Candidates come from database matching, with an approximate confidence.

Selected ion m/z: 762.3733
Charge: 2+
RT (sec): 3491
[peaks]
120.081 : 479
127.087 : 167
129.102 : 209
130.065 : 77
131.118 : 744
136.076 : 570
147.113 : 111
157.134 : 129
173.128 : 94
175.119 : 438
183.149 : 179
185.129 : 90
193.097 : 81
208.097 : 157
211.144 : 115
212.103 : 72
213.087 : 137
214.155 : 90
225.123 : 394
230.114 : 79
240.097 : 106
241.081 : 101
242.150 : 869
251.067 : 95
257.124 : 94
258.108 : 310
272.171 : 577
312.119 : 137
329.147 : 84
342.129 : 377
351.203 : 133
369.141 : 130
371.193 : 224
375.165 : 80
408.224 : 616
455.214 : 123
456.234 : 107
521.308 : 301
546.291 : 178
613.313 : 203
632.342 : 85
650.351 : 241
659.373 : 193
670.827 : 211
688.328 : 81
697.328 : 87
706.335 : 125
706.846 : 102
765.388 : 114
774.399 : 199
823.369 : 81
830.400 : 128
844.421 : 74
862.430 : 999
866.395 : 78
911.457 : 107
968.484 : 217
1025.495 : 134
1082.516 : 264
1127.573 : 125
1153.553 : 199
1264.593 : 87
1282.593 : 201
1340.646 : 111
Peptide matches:
1) LQEAGYPDEIGGFK - 99%
Mods: none | Theoretical neutral mass: 1522.7304 Da | Precursor error: +1.1 ppm | Explained intensity: 56% | Cleavages seen: 10 of 13 | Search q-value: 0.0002 | Protein: Uncharacterized protein (PTSG_12615, F2UHD6) | Position in protein: 132-145 | Protein's organism: Salpingoeca rosetta | Observed mass: 1522.732 Da
Identified fragments: y1 147.113, y3 351.203, y4 408.224, y5 521.308, y6 650.351, y8 862.430, y9 1025.495, y10 1082.516, y11 1153.553, y12 1282.593, b2 242.150, b3 371.193, y1-H2O 129.102, y6-H2O 632.342, y8-H2O 844.421, y12-H2O 1264.593, b2-NH3 225.123, a2 214.155, int PD 213.087, int QE-CO 230.114, int QE-H2O 240.097, int QE 258.108, int QEA 329.147, int PDE 342.129, int PDEI 455.214, imm F 120.081, imm Y 136.076

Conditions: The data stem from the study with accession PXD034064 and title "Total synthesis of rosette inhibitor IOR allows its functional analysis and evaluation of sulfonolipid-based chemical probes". Digestion enzyme: trypsin.